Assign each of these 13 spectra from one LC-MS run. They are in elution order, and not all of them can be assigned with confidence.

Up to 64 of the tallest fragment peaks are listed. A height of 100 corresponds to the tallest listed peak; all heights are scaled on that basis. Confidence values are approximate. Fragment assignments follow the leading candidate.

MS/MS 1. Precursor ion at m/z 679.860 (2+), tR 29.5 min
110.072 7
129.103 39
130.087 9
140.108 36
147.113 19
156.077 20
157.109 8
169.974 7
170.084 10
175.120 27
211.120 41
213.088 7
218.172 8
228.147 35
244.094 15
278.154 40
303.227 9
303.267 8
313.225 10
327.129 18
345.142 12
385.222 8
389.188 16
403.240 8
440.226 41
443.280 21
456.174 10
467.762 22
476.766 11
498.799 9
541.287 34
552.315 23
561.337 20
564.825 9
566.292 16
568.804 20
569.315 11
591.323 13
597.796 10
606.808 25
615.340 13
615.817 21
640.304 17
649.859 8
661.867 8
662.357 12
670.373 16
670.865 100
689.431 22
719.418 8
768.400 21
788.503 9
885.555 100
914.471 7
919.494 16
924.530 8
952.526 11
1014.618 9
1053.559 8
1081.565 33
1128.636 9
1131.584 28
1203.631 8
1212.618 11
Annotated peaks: 129.103 is y1-H2O+; 130.087 is y1-NH3+; 147.113 is y1+; 211.120 is b2-NH3+; 213.088 is int PD; 228.147 is b2+; 278.154 is y2+; 313.225 is int KK(prop); 389.188 is y3-H2O+; 440.226 is b4+; 467.762 is b8-H2O++; 476.766 is b8++; 541.287 is b9++; 566.292 is y9++; 591.323 is y4+; 597.796 is b10-H2O++; 606.808 is b10++; 640.304 is b6+; 670.865 is precursor-H2O++; 719.418 is y5+; 768.400 is b7+; 919.494 is y7+; 924.530 is a8+; 952.526 is b8+; 1081.565 is b9+; 1131.584 is y9+; 1212.618 is b10+
Interpretation: ARPDAEKK(prop)EMK, 0.90
Mods: propionylation on K8
Calculated mass: 1357.7024 Da
Intensity explained: 53%
Protein match: Actin-related protein 2/3 complex subunit 2 (ARPC2, O15144)
Precursor neutral mass: 1357.705 Da

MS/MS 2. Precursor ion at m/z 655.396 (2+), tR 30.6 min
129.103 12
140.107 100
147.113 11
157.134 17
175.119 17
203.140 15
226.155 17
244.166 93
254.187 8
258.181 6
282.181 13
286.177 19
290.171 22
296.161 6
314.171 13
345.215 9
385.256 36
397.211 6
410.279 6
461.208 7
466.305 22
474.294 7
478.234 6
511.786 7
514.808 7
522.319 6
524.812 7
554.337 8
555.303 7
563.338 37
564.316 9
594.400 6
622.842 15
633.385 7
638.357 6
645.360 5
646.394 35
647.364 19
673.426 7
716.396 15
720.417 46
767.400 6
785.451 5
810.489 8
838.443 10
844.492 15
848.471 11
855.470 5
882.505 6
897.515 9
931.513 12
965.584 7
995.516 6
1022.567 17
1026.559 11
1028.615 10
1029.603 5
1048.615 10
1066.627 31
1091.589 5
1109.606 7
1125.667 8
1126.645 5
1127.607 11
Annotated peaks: 129.103 is y1-H2O+; 147.113 is y1+; 157.134 is a1+; 226.155 is y2-H2O+; 244.166 is y2+; 254.187 is a2+; 282.181 is b2+; 345.215 is y3+; 410.279 is int PK(prop)K; 466.305 is b3+; 474.294 is b9-H2O++; 514.808 is y10++; 524.812 is b10-H2O++; 554.337 is y11-H2O++; 563.338 is y11++; 594.400 is b4+; 645.360 is y7+; 646.394 is precursor-H2O++; 716.396 is y8+; 844.492 is y9+; 965.584 is b9+; 1028.615 is y10+; 1048.615 is b10-H2O+; 1066.627 is b10+; 1125.667 is y11+
Interpretation: K(prop)PK(prop)KATGAATPK, 0.90
Mods: propionylation on K1 and propionylation on K3
Calculated mass: 1308.7765 Da
Intensity explained: 44%
Protein match: Histone H1.4 (H1-4, P10412)
Precursor neutral mass: 1308.777 Da

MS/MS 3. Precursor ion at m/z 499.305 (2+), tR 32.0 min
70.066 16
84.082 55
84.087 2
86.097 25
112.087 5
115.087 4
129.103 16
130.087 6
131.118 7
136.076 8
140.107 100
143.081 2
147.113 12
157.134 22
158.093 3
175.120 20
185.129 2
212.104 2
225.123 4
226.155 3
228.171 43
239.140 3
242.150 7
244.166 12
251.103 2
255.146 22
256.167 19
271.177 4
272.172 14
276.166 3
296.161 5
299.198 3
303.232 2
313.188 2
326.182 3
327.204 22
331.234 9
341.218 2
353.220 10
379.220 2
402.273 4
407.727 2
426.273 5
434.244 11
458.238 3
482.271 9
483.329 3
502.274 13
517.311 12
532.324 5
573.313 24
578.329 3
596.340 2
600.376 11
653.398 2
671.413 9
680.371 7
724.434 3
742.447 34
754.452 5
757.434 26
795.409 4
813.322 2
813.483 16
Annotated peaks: 70.066 is imm(P); 84.082 is imm(K-NH3); 129.103 is y1-H2O+; 130.087 is y1-NH3+; 147.113 is y1+; 157.134 is a1+; 228.171 is a2+; 239.140 is b2-NH3+; 256.167 is b2+; 327.204 is b3+; 331.234 is y2+; 353.220 is int PAK(prop); 402.273 is y3+; 578.329 is b6-H2O+; 596.340 is b6+; 600.376 is y5+; 653.398 is y6-H2O+; 671.413 is y6+; 724.434 is y7-H2O+; 742.447 is y7+; 813.483 is y8+
Interpretation: K(prop)AAATPAK(prop)K, 0.85 or (prop)-KAAATPAK(prop)K, 0.05
Too few site-determining ions to place the modification firmly.
Mods: propionylation on K1 and propionylation on K8
Calculated mass: 996.5968 Da
Intensity explained: 44%
Protein match: Nucleolin (NCL, P19338)
Precursor neutral mass: 996.595 Da

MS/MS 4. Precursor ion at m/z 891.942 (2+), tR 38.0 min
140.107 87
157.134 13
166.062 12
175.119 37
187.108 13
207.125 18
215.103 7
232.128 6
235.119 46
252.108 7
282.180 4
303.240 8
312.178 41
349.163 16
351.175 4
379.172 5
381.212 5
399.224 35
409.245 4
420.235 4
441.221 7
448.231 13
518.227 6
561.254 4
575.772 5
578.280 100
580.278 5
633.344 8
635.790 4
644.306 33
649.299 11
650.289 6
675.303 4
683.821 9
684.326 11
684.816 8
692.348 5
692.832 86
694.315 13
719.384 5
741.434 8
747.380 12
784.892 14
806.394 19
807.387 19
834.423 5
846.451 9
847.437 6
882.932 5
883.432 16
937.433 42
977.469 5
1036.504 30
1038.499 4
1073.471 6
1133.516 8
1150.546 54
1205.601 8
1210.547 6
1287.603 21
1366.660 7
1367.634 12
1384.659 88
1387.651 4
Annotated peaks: 175.119 is y1+; 187.108 is a2+; 207.125 is int PH-CO; 215.103 is b2+; 235.119 is int PH; 252.108 is int HN; 282.180 is int K(prop)P; 312.178 is y2+; 349.163 is int PHN; 351.175 is int HNV; 381.212 is b3-H2O+; 399.224 is b3+; 441.221 is y3+; 448.231 is int PHNV; 561.254 is y4-NH3+; 575.772 is y9++; 578.280 is y4+; 635.790 is y10-NH3++; 644.306 is y10++; 675.303 is y5-H2O+; 683.821 is y11-H2O++; 684.326 is y11-H2O++ M+1; 692.832 is y11++; 719.384 is a6+; 747.380 is b6+; 784.892 is y12++; 806.394 is y6+; 834.423 is y13++; 846.451 is b7+; 882.932 is precursor-H2O++; 883.432 is precursor-NH3++; 937.433 is y7+; 1036.504 is y8+; 1133.516 is y9-NH3+; 1150.546 is y9+; 1205.601 is b10+; 1287.603 is y10+; 1367.634 is y11-NH3+; 1384.659 is y11+
Interpretation: DVK(prop)PHNVMIDHEHR, 0.90
Mods: propionylation on K3
Calculated mass: 1781.8631 Da
Intensity explained: 76%
Precursor neutral mass: 1781.869 Da

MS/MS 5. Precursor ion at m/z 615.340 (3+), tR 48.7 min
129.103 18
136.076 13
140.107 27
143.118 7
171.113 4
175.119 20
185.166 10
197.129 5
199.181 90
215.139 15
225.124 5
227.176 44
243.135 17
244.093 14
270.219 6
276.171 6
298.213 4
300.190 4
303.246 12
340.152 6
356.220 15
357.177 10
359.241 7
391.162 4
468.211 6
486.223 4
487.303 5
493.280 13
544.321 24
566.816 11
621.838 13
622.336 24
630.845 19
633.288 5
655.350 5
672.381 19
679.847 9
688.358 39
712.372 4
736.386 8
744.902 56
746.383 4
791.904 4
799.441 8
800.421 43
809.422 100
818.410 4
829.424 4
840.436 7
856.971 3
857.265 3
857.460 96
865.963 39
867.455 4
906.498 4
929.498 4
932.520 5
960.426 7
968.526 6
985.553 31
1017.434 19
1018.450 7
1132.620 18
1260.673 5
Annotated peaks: 175.119 is y1+; 199.181 is a2+; 215.139 is int LE-CO; 225.124 is int LE-H2O; 227.176 is b2+; 243.135 is int LE; 244.093 is int DQ; 276.171 is int FK; 356.220 is b3+; 357.177 is int LDQ; 359.241 is y2+; 391.162 is int DQF; 486.223 is int ELDQ; 487.303 is y3+; 493.280 is y8++; 544.321 is y4+; 566.816 is y9++; 622.336 is y10-NH3++; 630.845 is y10++; 655.350 is y5-NH3+; 672.381 is y5+; 679.847 is y11-NH3++; 688.358 is y11++; 736.386 is y12-NH3++; 744.902 is y12++; 800.421 is y13-H2O++; 809.422 is y13++; 840.436 is y7-NH3+; 857.460 is y7+; 865.963 is y14++; 968.526 is y8-NH3+; 985.553 is y8+; 1132.620 is y9+; 1260.673 is y10+
Interpretation: ILELDQFKGQQGQK(prop)R, 0.90
Mods: propionylation on K14
Calculated mass: 1842.9952 Da
Intensity explained: 79%
Protein match: X-ray repair cross-complementing protein 6 (XRCC6, P12956)
Precursor neutral mass: 1842.998 Da

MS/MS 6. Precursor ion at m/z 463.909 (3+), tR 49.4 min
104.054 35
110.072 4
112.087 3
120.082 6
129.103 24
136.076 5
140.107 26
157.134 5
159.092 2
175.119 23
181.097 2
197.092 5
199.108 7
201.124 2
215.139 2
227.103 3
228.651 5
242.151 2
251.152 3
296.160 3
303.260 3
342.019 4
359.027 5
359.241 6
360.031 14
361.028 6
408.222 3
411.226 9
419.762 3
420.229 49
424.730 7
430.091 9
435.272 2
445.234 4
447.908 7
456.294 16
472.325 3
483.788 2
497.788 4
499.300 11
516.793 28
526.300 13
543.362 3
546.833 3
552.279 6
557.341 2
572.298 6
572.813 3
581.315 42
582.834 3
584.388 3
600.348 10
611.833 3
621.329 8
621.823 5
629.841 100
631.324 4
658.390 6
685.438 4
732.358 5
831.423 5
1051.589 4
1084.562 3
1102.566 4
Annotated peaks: 104.054 is imm(M); 112.087 is imm(R-NH3); 159.092 is imm(W); 175.119 is y1+; 199.108 is int PE-CO; 201.124 is int VT; 227.103 is int PE; 411.226 is int PEK(prop); 420.229 is y9+++; 424.730 is y6++; 445.234 is y3-NH3+; 516.793 is y7++; 581.315 is y8++; 621.329 is y9-NH3++; 629.841 is y9++; 732.358 is y5-NH3+
Interpretation: MPEK(prop)VTWMRR, 0.90
Mods: propionylation on K4
Calculated mass: 1388.7057 Da
Intensity explained: 54%
Protein match: Large ribosomal subunit protein eL19 (RPL19, P84098)
Precursor neutral mass: 1388.705 Da

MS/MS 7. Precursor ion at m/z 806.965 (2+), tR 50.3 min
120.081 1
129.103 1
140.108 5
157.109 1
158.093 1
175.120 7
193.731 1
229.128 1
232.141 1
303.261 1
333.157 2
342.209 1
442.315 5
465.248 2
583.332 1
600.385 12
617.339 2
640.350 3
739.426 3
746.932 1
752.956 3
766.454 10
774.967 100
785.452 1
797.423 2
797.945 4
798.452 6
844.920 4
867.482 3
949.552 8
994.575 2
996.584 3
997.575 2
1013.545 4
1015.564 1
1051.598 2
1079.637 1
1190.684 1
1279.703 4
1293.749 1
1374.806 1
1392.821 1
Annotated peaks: 157.109 is y1-H2O+; 158.093 is y1-NH3+; 175.120 is y1+; 229.128 is y2-NH3+; 342.209 is y3-NH3+; 600.385 is y5+; 617.339 is b5+; 774.967 is precursor-CH4SO++; 797.945 is precursor-H2O++; 798.452 is precursor-NH3++; 949.552 is b8-CH4SO+; 996.584 is y8+; 1013.545 is b8+; 1190.684 is b10-CH4SO+; 1293.749 is y11-CH4SO+; 1374.806 is b12-CH4SO+; 1392.821 is y12-CH4SO+
Interpretation: RVTIM(ox)PK(prop)DIQLAR, 0.40
Precursor neutral mass: 1611.915 Da

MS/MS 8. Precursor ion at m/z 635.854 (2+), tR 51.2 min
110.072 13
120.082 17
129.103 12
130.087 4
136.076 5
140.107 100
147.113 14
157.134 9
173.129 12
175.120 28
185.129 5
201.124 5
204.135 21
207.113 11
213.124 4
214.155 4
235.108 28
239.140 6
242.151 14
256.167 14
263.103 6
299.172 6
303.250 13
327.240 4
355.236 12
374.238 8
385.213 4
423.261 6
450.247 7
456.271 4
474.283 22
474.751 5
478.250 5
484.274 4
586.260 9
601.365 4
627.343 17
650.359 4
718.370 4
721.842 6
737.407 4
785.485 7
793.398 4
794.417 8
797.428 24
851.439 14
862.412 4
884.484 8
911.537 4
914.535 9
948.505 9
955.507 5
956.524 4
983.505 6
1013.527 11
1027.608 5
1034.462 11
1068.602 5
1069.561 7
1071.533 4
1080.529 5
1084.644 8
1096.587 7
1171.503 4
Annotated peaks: 157.134 is a1+; 175.120 is y1+; 299.172 is b2+; 456.271 is y3-H2O+; 474.283 is y3+; 627.343 is precursor-NH3++; 797.428 is b6+; 955.507 is y7-NH3+; 983.505 is b7+; 1068.602 is a8+; 1069.561 is y8-NH3+; 1096.587 is b8+
Interpretation: K(prop)NNLRDWLR, 0.90
Mods: propionylation on K1
Calculated mass: 1269.6942 Da
Intensity explained: 21%
Precursor neutral mass: 1269.693 Da

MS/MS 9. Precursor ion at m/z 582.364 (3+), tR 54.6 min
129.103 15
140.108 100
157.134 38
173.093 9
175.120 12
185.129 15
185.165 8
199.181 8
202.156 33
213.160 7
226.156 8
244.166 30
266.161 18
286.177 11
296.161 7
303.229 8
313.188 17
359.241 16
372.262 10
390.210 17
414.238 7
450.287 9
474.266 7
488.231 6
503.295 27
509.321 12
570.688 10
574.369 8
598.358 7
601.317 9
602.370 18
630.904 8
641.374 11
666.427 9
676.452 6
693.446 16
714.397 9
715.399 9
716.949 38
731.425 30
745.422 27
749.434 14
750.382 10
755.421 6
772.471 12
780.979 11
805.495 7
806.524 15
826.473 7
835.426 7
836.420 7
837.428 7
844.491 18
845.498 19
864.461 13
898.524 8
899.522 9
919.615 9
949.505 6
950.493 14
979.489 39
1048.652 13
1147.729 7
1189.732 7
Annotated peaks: 129.103 is y1-H2O+; 157.134 is a1+; 226.156 is y2-H2O+; 244.166 is y2+; 286.177 is int TAL; 296.161 is b2-NH3+; 313.188 is b2+; 372.262 is y3+; 414.238 is b3+; 450.287 is int K(prop)HK; 509.321 is y4+; 574.369 is y9++; 598.358 is b5+; 630.904 is y10++; 666.427 is y11++; 693.446 is y5+; 716.949 is y12++; 772.471 is y13-NH3++; 780.979 is y13++; 806.524 is y6+; 826.473 is b7+; 919.615 is y7+; 1048.652 is y8+; 1147.729 is y9+
Interpretation: K(prop)QTALVELLK(prop)HKPK, 0.70 or (prop)-KQTALVELLK(prop)HKPK, 0.15
Too few site-determining ions to place the modification firmly.
Protein match: Albumin (ALB, P02769)
Precursor neutral mass: 1744.070 Da

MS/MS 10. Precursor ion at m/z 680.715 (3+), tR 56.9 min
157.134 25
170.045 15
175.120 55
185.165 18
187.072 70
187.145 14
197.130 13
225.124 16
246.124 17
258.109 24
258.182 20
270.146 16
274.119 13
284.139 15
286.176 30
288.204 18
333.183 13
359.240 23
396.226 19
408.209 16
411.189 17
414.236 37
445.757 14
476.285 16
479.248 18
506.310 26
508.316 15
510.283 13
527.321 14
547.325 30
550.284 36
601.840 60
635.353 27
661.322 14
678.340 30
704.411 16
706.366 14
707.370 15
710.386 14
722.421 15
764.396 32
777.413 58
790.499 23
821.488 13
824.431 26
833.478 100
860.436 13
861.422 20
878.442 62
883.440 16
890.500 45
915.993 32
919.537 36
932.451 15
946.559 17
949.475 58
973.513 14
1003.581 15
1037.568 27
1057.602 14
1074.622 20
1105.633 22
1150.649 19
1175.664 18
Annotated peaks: 157.134 is a1+; 197.130 is b3-NH3++; 408.209 is y4+; 445.757 is y9++; 479.248 is y5+; 510.283 is b10-H2O++; 550.284 is y6+; 661.322 is y7-NH3+; 678.340 is y7+; 704.411 is b7-H2O+; 722.421 is b7+; 777.413 is y8+; 821.488 is b8+; 890.500 is y9+; 1003.581 is y10+; 1037.568 is b10+; 1150.649 is b11+
Interpretation: K(prop)KPAGPSVSELIVQAASSSK, 0.30 or KK(prop)PAGPSVSELIVQAASSSK, 0.10
Too few site-determining ions to place the modification firmly.
Precursor neutral mass: 2039.123 Da

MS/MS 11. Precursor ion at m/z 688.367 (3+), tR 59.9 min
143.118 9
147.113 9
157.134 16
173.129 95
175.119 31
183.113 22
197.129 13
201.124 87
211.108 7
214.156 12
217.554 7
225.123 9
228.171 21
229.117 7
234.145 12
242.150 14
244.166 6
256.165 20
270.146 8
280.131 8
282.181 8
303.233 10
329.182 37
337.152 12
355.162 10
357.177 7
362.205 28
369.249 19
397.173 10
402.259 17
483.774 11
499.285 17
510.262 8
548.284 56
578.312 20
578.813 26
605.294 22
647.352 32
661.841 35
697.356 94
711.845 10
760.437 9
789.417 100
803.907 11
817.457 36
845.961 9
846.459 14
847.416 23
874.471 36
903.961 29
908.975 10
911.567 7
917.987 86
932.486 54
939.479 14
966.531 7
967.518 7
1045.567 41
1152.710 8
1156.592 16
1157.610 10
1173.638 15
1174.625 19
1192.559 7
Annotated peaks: 175.119 is y1+; 201.124 is a2+; 211.108 is b2-H2O+; 228.171 is int K(prop)A-CO; 229.117 is b2+; 256.165 is int K(prop)A; 355.162 is b4-H2O+; 362.205 is b7-H2O++; 369.249 is int IK(prop)A; 402.259 is y3+; 605.294 is y10++; 661.841 is y11++; 697.356 is y12++; 789.417 is y13++; 845.961 is y14++; 846.459 is y14++ M+1; 874.471 is y15++; 908.975 is y16-H2O++; 917.987 is y16++; 967.518 is y17++; 1192.559 is y10-NH3+
Interpretation: EVSGIK(prop)ALYESELADARR, 0.90
Mods: propionylation on K6
Calculated mass: 2062.0695 Da
Intensity explained: 45%
Protein match: Lamin-B2 (LMNB2, Q03252)
Precursor neutral mass: 2062.079 Da

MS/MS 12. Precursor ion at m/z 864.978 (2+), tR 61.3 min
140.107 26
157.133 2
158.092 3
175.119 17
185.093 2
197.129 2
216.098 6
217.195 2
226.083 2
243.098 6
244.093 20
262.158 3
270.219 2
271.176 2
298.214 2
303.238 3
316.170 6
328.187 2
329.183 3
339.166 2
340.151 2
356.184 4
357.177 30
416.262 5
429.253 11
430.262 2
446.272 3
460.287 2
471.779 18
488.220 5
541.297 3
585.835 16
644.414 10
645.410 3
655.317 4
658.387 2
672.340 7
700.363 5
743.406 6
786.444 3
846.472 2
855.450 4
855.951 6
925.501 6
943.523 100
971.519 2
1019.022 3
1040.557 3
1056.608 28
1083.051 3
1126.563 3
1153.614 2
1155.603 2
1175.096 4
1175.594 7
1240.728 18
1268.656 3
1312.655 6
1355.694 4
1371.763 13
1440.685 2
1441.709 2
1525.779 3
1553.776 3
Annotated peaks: 158.092 is y1-NH3+; 175.119 is y1+; 185.093 is int PS; 216.098 is a2+; 226.083 is b2-H2O+; 244.093 is b2+; 270.219 is int K(prop)L-CO; 298.214 is int K(prop)L; 316.170 is int MK(prop); 329.183 is a3+; 339.166 is b3-H2O+; 340.151 is b3-NH3+; 357.177 is b3+; 429.253 is int LMK(prop); 446.272 is y4+; 488.220 is b4+; 644.414 is y6+; 655.317 is b5-NH3+; 672.340 is b5+; 846.472 is y8+; 943.523 is y9+; 1056.608 is y10+; 1240.728 is y11+; 1371.763 is y12+
Interpretation: NELMK(prop)LPSDVVTAVR as its M+1 isotope, 0.90
Mods: propionylation on K5
Calculated mass: 1726.9288 Da
Intensity explained: 62%
Protein match: Ornithine aminotransferase, mitochondrial (OAT, P04181)
Precursor neutral mass: 1727.941 Da (M+1 peak)

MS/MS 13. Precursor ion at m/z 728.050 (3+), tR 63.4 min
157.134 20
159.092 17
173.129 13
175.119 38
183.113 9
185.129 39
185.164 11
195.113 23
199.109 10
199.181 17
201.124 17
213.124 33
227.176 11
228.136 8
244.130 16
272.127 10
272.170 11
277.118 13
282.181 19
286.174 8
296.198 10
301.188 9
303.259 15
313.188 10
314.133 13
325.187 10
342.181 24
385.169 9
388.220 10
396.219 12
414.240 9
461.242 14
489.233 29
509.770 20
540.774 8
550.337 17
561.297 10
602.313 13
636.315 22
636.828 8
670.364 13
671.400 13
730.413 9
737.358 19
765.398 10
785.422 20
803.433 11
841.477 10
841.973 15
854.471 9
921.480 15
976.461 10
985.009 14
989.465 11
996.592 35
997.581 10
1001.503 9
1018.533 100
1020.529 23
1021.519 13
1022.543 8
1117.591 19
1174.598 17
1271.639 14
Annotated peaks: 175.119 is y1+; 195.113 is b3++; 296.198 is int VVP; 461.242 is y7++; 509.770 is y8++; 636.315 is y5+; 737.358 is y6+; 921.480 is y7+; 1001.503 is y8-NH3+; 1018.533 is y8+; 1117.591 is y9+
Interpretation: M(ox)KIELFADVVPK(prop)TAENFR as its M+2 isotope, 0.40
Precursor neutral mass: 2181.128 Da (M+2 peak)

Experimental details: organism=Homo sapiens. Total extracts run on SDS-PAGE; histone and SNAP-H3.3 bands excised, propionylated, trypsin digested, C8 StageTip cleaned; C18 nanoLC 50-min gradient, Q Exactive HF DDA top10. Recorded for this sample: strain: U2OS; material: cells (histone gel bands from total extract). Peptides were produced with trypsin as the protease. For these measurements the instrument was Q Exactive HF and fragmentation was done by HCD.